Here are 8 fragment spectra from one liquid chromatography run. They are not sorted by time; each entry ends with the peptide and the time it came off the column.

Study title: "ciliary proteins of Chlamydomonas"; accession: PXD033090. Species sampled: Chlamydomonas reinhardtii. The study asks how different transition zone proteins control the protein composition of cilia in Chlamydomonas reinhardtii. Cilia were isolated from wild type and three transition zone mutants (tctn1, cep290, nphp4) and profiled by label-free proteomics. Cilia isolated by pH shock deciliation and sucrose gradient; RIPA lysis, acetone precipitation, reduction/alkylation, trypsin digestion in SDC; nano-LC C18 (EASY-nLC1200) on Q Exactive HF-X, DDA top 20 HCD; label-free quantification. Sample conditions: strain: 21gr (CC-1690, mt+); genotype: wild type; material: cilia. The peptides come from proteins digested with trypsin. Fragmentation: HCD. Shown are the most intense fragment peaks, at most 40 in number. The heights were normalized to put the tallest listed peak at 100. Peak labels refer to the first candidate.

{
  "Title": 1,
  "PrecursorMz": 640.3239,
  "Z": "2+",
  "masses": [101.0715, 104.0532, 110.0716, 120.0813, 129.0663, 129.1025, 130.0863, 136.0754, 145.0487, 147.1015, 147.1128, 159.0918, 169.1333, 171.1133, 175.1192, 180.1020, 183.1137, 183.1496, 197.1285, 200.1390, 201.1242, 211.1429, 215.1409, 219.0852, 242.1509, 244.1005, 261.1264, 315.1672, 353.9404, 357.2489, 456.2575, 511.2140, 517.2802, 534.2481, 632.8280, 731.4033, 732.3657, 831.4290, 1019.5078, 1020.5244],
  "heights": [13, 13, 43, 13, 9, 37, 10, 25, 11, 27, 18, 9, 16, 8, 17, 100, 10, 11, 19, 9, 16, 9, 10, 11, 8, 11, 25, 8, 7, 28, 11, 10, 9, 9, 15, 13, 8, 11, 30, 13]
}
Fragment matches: 147.1128 y1 +K, 357.2489 y3 +PI, 517.2802 y4 +C[+57.0215], 732.3657 y6 +NT, 831.4290 y7 +V, 1019.5078 y9 +ST, 261.1264 b2 +LM[+15.9949], 129.1025 y1-H2O, 130.0863 y1-NH3, 197.1285 b2-CH4SO, 315.1672 TVN internal, 104.0532 imm M
Proposed sequence: LM[+15.9949]STVNTC[+57.0215]PIK
Reliability: 99%
Elution time: 29.1 minutes

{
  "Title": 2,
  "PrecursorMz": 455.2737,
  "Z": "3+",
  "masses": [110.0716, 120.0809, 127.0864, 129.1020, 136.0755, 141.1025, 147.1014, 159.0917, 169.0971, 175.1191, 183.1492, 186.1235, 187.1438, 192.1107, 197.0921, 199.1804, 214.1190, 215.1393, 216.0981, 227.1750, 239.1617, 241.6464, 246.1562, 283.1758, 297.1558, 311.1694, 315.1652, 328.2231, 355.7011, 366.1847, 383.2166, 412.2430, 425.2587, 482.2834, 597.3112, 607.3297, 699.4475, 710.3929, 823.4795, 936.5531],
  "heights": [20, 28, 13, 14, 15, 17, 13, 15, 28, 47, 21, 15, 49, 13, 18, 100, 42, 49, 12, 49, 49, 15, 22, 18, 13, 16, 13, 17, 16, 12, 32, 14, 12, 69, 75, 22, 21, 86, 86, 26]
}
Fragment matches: 175.1191 y1 +R, 246.1562 y2 +A, 383.2166 y3 +H, 192.1107 y3 2+, 482.2834 y4 +V, 241.6464 y4 2+, 597.3112 y5 +D, 710.3929 y6 +I, 355.7011 y6 2+, 823.4795 y7 +I, 412.2430 y7 2+, 214.1190 b2 +VN, 315.1652 b3 +T, 366.1847 y3-NH3, 197.0921 b2-NH3, 297.1558 b3-H2O, 186.1235 a2, 187.1438 TL-CO internal, 199.1804 LI-CO internal, 215.1393 TL internal, 216.0981 NT internal, 227.1750 LI internal, 328.2231 TLI internal, 110.0716 imm H
Proposed sequence: VNTLIIIDVHAR
Reliability: 99%
Elution time: 104.9 minutes

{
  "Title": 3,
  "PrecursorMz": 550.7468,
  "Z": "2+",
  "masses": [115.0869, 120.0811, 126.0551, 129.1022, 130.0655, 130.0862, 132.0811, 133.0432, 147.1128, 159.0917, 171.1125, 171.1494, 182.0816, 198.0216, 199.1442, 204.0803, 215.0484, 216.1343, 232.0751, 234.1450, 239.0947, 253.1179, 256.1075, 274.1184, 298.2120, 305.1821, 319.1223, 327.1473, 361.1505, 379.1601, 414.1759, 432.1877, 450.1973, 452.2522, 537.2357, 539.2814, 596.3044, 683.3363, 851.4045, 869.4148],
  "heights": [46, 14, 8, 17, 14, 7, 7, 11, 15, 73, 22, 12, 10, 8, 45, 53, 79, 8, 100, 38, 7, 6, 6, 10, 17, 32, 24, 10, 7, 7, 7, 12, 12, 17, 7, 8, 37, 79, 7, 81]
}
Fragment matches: 147.1128 y1 +K, 234.1450 y2 +S, 305.1821 y3 +A, 452.2522 y4 +F, 539.2814 y5 +S, 596.3044 y6 +G, 683.3363 y7 +S, 869.4148 y8 +W, 232.0751 b2 +AC[+57.0215], 129.1022 y1-H2O, 130.0862 y1-NH3, 216.1343 y2-H2O, 851.4045 y8-H2O, 204.0803 a2, 256.1075 WS-H2O internal, 274.1184 WS internal, 379.1601 SGSF internal, 120.0811 imm F, 133.0432 imm C(cam), 159.0917 imm W
Proposed sequence: AC[+57.0215]WSGSFASK
Reliability: 99%
Elution time: 31.6 minutes

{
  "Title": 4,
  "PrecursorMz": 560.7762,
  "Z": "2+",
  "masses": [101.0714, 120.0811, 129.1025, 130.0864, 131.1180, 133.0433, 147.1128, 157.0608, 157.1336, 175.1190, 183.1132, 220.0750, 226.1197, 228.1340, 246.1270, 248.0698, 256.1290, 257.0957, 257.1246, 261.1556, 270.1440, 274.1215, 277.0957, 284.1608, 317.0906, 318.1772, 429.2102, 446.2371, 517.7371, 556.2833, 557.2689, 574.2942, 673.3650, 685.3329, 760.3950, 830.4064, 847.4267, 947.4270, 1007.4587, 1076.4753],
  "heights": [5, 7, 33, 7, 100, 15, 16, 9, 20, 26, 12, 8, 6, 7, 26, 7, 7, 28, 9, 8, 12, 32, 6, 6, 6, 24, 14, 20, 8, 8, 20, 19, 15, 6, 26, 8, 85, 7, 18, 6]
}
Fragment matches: 147.1128 y1 +K, 261.1556 y2 +N, 318.1772 y3 +G, 446.2371 y4 +Q, 574.2942 y5 +Q, 673.3650 y6 +V, 760.3950 y7 +S, 847.4267 y8 +S, 1007.4587 y9 +C[+57.0215], 274.1215 b2 +LC[+57.0215], 129.1025 y1-H2O, 130.0864 y1-NH3, 429.2102 y4-NH3, 557.2689 y5-NH3, 830.4064 y8-NH3, 246.1270 a2, 220.0750 C[+57.0215]S-CO internal, 228.1340 VQ internal, 248.0698 C[+57.0215]S internal, 257.1246 QQ internal, 101.0714 imm Q, 133.0433 imm C(cam)
Proposed sequence: LC[+57.0215]SSVQQGNK
Reliability: 99%
Elution time: 5.6 minutes

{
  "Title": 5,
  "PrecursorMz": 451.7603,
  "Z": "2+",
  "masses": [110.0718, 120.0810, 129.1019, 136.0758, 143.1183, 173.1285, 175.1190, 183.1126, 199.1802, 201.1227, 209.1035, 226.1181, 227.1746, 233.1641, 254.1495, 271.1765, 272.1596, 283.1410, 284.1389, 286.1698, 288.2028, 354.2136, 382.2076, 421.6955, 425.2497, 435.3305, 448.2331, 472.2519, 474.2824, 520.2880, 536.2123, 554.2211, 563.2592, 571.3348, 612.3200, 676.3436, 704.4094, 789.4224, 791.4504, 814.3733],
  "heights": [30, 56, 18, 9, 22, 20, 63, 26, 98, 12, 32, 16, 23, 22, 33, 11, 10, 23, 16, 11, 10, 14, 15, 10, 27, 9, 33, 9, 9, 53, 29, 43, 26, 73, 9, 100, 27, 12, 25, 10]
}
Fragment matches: 175.1190 y1 +R, 288.2028 y2 +I, 448.2331 y3 +C[+57.0215], 563.2592 y4 +D, 676.3436 y5 +L, 789.4224 y6 +I, 227.1746 b2 +LI, 271.1765 y2-NH3, 199.1802 a2
Proposed sequence: LILDC[+57.0215]IR
Reliability: 99%
Elution time: 76.7 minutes

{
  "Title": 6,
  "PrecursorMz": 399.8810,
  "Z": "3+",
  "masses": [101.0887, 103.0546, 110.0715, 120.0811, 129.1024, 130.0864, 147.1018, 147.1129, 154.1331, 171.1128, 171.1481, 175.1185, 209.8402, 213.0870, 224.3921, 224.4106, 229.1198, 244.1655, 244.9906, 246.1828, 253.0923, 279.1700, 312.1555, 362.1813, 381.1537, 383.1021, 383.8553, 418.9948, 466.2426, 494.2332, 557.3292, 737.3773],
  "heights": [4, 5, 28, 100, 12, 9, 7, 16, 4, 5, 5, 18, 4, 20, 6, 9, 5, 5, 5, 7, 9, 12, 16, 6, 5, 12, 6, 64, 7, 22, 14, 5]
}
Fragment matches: 147.1129 y1 +K, 246.1828 y2 +V, 557.3292 y5 +PDV, 279.1700 y5 2+, 253.0923 b2 +HD, 494.2332 b5 +IGA, 129.1024 y1-H2O, 130.0864 y1-NH3, 312.1555 b6-H2O 2+, 466.2426 a5, 171.1128 IG internal, 213.0870 PD internal, 229.1198 DI internal, 110.0715 imm H, 120.0811 imm F
Proposed sequence: HDIGAFPDVVK
Reliability: 99%
Elution time: 70.7 minutes

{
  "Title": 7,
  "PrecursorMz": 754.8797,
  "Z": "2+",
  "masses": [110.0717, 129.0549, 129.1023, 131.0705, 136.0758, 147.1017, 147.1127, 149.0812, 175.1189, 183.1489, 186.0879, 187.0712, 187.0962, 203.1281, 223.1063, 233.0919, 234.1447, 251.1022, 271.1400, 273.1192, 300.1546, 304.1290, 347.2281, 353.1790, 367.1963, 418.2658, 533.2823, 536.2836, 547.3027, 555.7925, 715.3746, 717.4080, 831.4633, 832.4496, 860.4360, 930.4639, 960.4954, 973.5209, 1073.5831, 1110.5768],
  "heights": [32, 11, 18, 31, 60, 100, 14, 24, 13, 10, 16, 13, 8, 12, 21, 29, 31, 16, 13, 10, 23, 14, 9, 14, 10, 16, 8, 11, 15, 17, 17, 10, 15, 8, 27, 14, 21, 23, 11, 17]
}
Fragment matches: 147.1127 y1 +K, 234.1447 y2 +S, 347.2281 y3 +I, 418.2658 y4 +A, 547.3027 y5 +E, 717.4080 y7 +GI, 831.4633 y8 +N, 960.4954 y9 +E, 1073.5831 y10 +L, 251.1022 b2 +YS, 129.1023 y1-H2O, 233.0919 b2-H2O, 304.1290 b3-H2O, 223.1063 a2, 273.1192 SAN internal, 136.0758 imm Y
Proposed sequence: YSANLENGIEAISK
Reliability: 90%
Likely also present: DALVHLAQQPFGGR [z=2] - 175.1189 y1, 187.0712 b2, 300.1546 b3, 533.2823 y5, 536.2836 b5, 860.4360 y8, 973.5209 y9, 1110.5768 y10
Elution time: 97.3 minutes

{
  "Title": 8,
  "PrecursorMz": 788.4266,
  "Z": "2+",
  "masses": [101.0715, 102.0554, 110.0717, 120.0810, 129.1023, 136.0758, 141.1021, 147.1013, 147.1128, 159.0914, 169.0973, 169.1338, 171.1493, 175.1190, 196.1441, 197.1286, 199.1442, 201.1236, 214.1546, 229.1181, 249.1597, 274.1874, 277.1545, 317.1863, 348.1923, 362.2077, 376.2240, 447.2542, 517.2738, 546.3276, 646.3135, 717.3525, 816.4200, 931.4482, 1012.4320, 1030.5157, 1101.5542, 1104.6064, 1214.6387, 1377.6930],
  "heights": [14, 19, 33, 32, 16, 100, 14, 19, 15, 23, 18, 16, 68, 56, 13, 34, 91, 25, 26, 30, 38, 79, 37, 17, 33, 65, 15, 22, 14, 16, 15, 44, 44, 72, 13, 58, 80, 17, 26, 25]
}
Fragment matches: 175.1190 y1 +R, 274.1874 y2 +V, 517.2738 y4 +QD, 646.3135 y5 +E, 717.3525 y6 +A, 816.4200 y7 +V, 931.4482 y8 +D, 1030.5157 y9 +V, 1101.5542 y10 +A, 1214.6387 y11 +L, 1377.6930 y12 +Y, 199.1442 b2 +VV, 362.2077 b3 +Y, 546.3276 b5 +LA, 171.1493 a2, 249.1597 YL-CO internal, 277.1545 YL internal, 348.1923 YLA internal, 376.2240 VYL internal, 101.0715 imm Q, 102.0554 imm E, 136.0758 imm Y
Proposed sequence: VVYLAVDVAEQDVR
Reliability: 99%
Elution time: 109.7 minutes